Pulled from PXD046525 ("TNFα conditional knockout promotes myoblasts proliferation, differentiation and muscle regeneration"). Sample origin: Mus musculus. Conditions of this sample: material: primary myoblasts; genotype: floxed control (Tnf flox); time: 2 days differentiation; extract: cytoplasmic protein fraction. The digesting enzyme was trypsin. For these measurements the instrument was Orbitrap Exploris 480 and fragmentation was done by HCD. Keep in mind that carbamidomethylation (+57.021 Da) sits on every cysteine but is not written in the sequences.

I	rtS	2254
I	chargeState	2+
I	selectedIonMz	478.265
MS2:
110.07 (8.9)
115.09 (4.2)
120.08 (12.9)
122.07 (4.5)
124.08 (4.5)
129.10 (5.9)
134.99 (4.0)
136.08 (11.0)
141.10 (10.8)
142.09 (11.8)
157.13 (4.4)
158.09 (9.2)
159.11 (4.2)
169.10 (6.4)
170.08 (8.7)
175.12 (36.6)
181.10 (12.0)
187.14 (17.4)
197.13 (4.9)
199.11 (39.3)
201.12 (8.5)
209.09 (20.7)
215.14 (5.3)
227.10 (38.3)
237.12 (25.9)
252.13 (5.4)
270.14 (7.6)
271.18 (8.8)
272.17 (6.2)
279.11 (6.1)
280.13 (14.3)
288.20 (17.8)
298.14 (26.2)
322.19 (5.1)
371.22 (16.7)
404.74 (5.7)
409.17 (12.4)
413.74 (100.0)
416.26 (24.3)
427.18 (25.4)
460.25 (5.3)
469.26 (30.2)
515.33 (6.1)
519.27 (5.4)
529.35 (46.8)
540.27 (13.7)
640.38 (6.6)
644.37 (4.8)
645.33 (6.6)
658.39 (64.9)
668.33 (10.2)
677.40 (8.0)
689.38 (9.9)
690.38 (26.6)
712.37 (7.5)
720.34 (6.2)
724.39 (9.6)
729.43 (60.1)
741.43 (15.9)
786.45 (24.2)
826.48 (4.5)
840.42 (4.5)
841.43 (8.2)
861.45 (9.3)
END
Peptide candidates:
1. EPAELQIR (moderate)
Neutral mass: 954.515 Da
Annotation:
int PA-28	141.10
y1-17	158.09
int PA	169.10
y1	175.12
a2	199.11
b2-18	209.09
b2	227.10
a3	270.14
y2-17	271.18
b3-18	280.13
y2	288.20
b3	298.14
y7-18^2	404.74
b4-18	409.17
y7^2	413.74
y3	416.26
b4	427.18
precursor-18^2	469.26
y4	529.35
b5	540.27
y5-18	640.38
y5	658.39
b6	668.33
y6	729.43
y7	826.48